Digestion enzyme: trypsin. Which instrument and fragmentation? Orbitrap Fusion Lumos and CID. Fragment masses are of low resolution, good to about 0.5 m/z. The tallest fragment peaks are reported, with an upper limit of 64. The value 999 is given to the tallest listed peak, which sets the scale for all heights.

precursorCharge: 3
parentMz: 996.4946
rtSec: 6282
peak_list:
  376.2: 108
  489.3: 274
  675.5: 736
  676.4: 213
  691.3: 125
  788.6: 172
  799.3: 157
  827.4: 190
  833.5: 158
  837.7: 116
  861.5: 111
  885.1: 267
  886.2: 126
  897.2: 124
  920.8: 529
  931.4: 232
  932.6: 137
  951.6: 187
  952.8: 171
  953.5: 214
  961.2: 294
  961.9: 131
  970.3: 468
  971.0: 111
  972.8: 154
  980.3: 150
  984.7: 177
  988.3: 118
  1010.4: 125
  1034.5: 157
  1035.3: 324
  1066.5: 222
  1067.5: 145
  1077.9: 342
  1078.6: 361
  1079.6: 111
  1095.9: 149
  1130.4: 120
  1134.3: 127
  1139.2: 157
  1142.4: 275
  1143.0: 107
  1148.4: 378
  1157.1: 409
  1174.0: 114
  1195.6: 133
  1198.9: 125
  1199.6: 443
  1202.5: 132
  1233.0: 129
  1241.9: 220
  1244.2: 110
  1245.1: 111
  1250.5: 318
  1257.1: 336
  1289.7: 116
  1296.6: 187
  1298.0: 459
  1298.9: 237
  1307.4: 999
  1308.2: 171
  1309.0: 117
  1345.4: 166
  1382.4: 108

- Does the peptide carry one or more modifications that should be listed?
  Yes. What should be reported: carbamidomethylation on C1, a TMT 6/10/11-plex tag on K13 and a TMT 6/10/11-plex tag on K21.

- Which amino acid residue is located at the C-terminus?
  Lysine, symbol K.

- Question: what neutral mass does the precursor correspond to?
  2986.462 Da, calculated as (m/z − 1.00728) × 3.

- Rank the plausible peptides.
  C[+57.0215]DVTDNQSEVADK[+229.1629]TEDYLWLK[+229.1629]
How sure: confident, 99%

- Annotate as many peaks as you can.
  {"y1": 376.2, "y2": 489.3, "y3": 675.5, "y3 13C": 676.4, "y4": 788.6, "y10 2+": 885.1, "y11 2+": 920.8, "y5": 951.6, "b15 2+": 961.9, "y12 2+": 970.3, "y13 2+": 1034.5, "y6": 1066.5, "y6 13C": 1067.5, "y14 2+": 1078.6, "b10-H2O": 1130.4, "y15 2+": 1142.4, "b10": 1148.4, "b18 2+": 1157.1, "y7": 1195.6, "y16 2+": 1199.6, "b19 2+": 1250.5, "y17 2+": 1257.1, "y8": 1296.6, "y18 2+": 1307.4}

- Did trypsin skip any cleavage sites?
  Cleavage was missed after K13, for a total of 1.

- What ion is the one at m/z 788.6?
  m/z 788.6 is due to y4, that is, the last 4 residues (LWLK), charge 1+.